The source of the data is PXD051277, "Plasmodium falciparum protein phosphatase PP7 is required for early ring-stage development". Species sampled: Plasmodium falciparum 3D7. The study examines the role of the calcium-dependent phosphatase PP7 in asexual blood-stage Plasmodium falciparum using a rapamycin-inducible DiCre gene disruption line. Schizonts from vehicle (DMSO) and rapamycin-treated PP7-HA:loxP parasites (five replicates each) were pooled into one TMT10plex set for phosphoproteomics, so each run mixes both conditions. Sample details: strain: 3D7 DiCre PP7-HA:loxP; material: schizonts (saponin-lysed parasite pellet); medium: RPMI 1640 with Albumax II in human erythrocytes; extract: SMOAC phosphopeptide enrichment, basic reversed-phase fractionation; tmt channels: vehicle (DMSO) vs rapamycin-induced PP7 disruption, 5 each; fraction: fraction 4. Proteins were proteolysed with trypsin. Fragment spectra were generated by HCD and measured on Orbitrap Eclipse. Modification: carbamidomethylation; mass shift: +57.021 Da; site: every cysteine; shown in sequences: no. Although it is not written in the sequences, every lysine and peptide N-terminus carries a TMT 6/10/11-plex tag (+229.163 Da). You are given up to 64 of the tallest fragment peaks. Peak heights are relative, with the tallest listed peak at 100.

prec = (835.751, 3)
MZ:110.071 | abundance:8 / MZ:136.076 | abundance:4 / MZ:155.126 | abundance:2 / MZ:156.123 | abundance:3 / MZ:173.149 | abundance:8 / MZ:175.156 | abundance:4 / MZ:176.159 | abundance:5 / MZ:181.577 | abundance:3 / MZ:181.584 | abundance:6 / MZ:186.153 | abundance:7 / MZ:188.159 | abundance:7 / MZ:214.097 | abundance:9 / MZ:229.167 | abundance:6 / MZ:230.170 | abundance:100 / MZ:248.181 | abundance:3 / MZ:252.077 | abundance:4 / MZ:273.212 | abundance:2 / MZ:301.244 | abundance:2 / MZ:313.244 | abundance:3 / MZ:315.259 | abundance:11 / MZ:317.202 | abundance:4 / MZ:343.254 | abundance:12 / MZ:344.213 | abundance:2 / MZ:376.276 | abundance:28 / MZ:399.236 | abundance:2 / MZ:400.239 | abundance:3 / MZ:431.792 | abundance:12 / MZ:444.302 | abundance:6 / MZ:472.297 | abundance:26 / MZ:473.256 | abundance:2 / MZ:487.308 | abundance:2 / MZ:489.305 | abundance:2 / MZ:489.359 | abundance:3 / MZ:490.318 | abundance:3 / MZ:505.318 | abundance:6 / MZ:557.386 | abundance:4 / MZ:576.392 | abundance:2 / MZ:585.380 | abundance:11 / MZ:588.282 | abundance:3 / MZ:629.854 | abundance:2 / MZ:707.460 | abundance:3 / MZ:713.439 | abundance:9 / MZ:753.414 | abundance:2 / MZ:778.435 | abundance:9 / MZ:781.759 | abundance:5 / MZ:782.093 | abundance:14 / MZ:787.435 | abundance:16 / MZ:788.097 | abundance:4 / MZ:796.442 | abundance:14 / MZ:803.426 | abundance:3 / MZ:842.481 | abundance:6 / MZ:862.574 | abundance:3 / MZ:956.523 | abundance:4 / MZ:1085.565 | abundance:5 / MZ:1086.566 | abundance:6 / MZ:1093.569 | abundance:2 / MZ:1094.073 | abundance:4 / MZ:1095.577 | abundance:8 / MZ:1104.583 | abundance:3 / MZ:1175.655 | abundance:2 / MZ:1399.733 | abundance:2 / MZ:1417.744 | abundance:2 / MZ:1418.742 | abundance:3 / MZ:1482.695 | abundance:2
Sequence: IEIQENEM[Oxidation]ES[Phospho]DKEK (prob. 0.99)
Mods: oxidation on M8 and phosphorylation on S10; Chemical formula: C94[13C]12H177N21[15N]3O40PS; Cleavages seen: 11 of 13; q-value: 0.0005; Source protein: Uncharacterized protein PF07_0021 (PF07_0021, Q8IC19); Measured neutral mass: 2504.231 Da
Peak annotations: 230.170 = cleaved tag | 376.276 = y1 | 472.297 = b2 | 431.792 = y3++ | 343.254 = b1 | 585.380 = b3 | 315.259 = a1 | 713.439 = b4 | 505.318 = y2 | 1086.566 = b7 13C | 842.481 = b5 | 444.302 = a2 | 1085.565 = b7 | 956.523 = b6 | 557.386 = a3 | 862.574 = y3 | 489.305 = y4++ | 487.308 = y2-H2O | 1175.655 = y6-H3PO4